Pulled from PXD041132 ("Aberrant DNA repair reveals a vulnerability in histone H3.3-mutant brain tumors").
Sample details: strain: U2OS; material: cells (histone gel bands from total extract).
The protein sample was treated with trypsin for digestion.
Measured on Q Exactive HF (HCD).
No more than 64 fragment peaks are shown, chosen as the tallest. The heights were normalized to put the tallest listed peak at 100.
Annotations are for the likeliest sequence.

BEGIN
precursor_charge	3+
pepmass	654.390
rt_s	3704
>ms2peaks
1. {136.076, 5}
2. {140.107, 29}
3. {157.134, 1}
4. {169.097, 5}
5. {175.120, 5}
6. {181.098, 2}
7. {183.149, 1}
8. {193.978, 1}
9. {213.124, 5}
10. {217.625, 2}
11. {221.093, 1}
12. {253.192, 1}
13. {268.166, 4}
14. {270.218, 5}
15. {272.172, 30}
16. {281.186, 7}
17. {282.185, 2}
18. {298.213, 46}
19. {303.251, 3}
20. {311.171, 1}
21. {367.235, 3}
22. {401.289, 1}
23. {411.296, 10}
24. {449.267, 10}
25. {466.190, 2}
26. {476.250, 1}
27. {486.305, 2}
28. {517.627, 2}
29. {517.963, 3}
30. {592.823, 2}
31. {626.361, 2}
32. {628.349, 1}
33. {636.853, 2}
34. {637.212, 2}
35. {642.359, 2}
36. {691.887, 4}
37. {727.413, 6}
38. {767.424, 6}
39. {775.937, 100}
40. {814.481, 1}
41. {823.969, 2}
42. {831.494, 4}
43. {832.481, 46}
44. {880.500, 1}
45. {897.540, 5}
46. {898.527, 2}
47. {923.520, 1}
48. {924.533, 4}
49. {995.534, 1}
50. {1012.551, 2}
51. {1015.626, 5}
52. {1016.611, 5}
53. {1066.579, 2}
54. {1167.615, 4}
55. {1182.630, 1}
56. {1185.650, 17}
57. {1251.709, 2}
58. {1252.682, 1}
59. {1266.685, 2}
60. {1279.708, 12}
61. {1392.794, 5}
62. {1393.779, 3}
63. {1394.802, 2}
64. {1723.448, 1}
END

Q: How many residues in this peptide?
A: The peptide has 17 residues.

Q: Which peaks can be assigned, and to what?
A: {"775.937": "y14++", "298.213": "b2+", "832.481": "y15++", "272.172": "y2+", "411.296": "b3+", "449.267": "y7++", "281.186": "b2-NH3+", "727.413": "y13++", "767.424": "y6-NH3+", "270.218": "a2+", "175.120": "y1+", "169.097": "PA internal", "897.540": "y7+", "268.166": "PAV internal", "691.887": "y12++", "924.533": "y16++", "1167.615": "y10-NH3+", "517.963": "y14+++ isotope", "367.235": "PAVV internal", "642.359": "y11++", "1266.685": "y11-NH3+", "823.969": "y15-NH3++", "592.823": "y10++", "1066.579": "y9-NH3+", "517.627": "y14+++", "1012.551": "y8+", "880.500": "y7-NH3+", "995.534": "y8-NH3+", "628.349": "y5+"}

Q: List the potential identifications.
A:
* LK(prop)LPAVVTADLRLNEPR | 0.90